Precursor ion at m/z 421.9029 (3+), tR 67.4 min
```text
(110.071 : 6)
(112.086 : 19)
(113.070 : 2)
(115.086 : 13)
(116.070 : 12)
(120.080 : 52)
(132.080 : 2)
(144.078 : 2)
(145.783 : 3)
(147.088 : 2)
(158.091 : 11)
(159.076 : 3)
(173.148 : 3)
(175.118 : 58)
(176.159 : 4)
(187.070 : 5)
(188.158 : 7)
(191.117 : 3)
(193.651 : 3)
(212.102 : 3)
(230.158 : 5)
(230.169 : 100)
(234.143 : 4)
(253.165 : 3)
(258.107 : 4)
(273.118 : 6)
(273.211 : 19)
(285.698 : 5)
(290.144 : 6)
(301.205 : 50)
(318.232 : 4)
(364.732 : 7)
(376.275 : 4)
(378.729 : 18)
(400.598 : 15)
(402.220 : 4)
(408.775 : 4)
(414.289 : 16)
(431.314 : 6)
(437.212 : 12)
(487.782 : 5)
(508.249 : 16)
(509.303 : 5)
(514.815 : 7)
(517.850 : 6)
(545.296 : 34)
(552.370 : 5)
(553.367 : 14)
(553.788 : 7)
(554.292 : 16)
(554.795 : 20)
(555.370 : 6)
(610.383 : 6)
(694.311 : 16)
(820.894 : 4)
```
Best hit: (+229.16)-AIRGEAFDR (99%)
PTMs: a TMT 6/10/11-plex tag on the N-terminus
Molecular formula: C52[13C]4H91N16[15N]O16
Calculated mass: 1262.6934 Da
Error: -5.2 ppm
Bonds covered: 7 of 8
Observed mass: 1262.687 Da
Peak assignments: 230.169 -> whole tag | 175.118 -> y_1 | 120.080 -> imm(F) | 301.205 -> b_1 | 545.296 -> b_8^2 | 112.086 -> imm(R-NH3) | 273.211 -> a_1 | 378.729 -> b_5^2 | 508.249 -> y_4 | 694.311 -> y_6 | 414.289 -> b_2 | 553.367 -> b_3-NH3 | 437.212 -> y_3 | 158.091 -> y_1-NH3 | 273.118 -> y_2-NH3 | 290.144 -> y_2 | 610.383 -> b_4-NH3 | 285.698 -> b_3^2 | 487.782 -> b_7^2 | 187.070 -> int. GE | 258.107 -> int. GEA | 159.076 -> int. GE-CO

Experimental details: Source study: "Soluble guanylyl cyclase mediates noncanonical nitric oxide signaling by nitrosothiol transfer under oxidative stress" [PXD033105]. Organisms in this study: Mus musculus and Rattus norvegicus. The protease used was trypsin. Run on Q Exactive HF.